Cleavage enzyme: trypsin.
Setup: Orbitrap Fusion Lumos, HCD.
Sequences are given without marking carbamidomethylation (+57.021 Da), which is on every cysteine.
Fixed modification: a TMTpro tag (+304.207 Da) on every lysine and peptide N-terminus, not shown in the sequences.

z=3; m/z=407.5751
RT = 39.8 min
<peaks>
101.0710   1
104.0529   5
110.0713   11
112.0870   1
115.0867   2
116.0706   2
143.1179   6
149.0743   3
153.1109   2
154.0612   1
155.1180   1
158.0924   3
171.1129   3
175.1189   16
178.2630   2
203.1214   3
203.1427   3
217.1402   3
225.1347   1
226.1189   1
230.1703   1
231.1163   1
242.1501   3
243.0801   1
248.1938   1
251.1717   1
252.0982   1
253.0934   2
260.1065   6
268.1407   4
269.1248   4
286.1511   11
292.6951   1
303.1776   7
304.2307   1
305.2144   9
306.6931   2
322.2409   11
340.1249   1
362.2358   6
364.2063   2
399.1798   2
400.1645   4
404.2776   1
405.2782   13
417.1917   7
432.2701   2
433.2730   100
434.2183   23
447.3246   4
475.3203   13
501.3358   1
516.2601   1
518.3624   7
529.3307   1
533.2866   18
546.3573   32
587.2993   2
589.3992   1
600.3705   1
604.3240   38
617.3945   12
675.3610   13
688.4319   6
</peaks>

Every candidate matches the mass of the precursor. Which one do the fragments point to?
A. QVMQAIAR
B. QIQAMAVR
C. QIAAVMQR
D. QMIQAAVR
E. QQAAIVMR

Candidate C. Totals of matched b and y ions: 2 for A, 4 for B, 10 for C, 2 for D and 3 for E.

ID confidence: firm
Fragment ions: imm. Q at 101.0710; imm. M at 104.0529; imm. R-NH3 at 112.0870; internal-AV-CO at 143.1179; y1-NH3 at 158.0924; internal-AV at 171.1129; y1 at 175.1189; internal-VM-CO at 203.1214; internal-VM at 231.1163; internal-AAV at 242.1501; internal-MQ at 260.1065; y2-NH3 at 286.1511; y2 at 303.1776; tag ion at 305.2144; a1 at 405.2782; y3-NH3 at 417.1917; b1 at 433.2730; y3 at 434.2183; y4-NH3 at 516.2601; a2 at 518.3624; b2-NH3 at 529.3307; y4 at 533.2866; b2 at 546.3573; y5-NH3 at 587.2993; a3 at 589.3992; b3-NH3 at 600.3705; y5 at 604.3240; b3 at 617.3945; y6 at 675.3610; b4 at 688.4319